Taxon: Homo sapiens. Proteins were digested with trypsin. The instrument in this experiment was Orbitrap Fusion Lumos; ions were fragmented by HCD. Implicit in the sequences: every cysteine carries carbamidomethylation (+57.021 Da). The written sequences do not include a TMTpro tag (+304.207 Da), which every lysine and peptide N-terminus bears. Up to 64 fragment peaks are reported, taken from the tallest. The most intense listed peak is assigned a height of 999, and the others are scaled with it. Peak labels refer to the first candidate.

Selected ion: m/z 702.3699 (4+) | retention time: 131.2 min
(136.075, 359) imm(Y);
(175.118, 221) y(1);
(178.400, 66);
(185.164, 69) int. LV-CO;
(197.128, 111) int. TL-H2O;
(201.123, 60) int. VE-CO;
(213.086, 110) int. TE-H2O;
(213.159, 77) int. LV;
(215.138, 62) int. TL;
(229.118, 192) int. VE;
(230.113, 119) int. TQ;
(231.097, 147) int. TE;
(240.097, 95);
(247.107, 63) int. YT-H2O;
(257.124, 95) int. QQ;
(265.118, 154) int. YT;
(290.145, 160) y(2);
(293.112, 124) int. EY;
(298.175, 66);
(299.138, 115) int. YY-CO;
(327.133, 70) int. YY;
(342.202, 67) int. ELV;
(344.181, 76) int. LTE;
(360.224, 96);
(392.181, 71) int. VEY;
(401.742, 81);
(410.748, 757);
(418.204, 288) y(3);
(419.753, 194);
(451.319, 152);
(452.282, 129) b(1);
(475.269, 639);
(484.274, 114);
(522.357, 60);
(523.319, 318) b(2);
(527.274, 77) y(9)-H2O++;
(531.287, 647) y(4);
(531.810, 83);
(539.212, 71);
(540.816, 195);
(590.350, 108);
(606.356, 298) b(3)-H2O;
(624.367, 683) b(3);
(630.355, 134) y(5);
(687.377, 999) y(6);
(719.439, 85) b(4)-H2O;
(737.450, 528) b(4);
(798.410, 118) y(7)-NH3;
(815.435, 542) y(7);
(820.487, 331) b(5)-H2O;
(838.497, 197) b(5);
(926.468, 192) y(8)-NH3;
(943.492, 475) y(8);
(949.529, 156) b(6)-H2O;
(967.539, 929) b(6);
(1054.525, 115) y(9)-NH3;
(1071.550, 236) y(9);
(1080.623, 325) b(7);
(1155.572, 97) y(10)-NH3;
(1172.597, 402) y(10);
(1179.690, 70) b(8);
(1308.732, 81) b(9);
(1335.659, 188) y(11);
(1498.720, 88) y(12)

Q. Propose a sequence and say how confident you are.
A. FATLTELVEYYTQQQGVLQDR
How sure: confident, 99%

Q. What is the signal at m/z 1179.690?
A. Assignment for m/z 1179.690: b(8), i.e. the first 8 residues (FATLTELV), charge 1+.

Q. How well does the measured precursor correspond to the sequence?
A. Compared with the calculated m/z (702.3700), the error amounts to -0.2 ppm.